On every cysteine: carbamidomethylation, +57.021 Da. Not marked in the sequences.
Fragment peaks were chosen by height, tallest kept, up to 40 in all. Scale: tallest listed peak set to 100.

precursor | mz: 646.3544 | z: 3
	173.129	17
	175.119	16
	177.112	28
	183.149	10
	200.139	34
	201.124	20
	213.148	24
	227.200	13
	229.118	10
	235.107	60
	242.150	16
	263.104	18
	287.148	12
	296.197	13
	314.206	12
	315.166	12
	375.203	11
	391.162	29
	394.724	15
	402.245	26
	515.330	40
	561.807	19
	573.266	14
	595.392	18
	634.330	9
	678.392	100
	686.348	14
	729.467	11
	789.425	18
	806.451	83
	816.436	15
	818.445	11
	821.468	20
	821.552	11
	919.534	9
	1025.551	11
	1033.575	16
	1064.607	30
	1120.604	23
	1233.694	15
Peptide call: DFQLSLLSNIQYIINR
ID confidence: confident
Mods: none; Calculated monoisotopic mass: 1936.0418 Da; Bond coverage: 11 of 15; Protein match: RE15216p (Dmel\CG33217, Q8MS38); Residues: 176-191; Observed mass: 1936.041 Da; Order taken from the database: D1-F2, L4-L6, I14-N15
Fragment assignments: 173.129 (LS-CO internal), 175.119 (y1), 201.124 (LS internal), 235.107 (a2), 242.150 (QL internal), 263.104 (b2), 296.197 (LSL-H2O internal), 314.206 (LSL internal), 315.166 (LSN internal), 391.162 (b3), 402.245 (y3), 515.330 (y4), 573.266 (b5-H2O), 678.392 (y5), 686.348 (b6-H2O), 789.425 (y6-NH3), 806.451 (y6), 919.534 (y7), 1033.575 (y8), 1120.604 (y9), 1233.694 (y10)

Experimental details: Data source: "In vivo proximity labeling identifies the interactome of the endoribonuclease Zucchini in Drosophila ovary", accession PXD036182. Sample organism: Drosophila melanogaster. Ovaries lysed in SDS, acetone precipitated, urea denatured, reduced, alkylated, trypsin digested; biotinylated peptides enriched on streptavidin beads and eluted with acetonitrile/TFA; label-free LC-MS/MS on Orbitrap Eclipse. Sample conditions: material: ovary; genotype: transgenic Zucchini-TurboID; treatment: bait: Zucchini-TurboID; extract: streptavidin-enriched biotinylated peptides. Protein cleavage by trypsin. Mass spectrometer: Orbitrap Eclipse. Fragmentation method: HCD.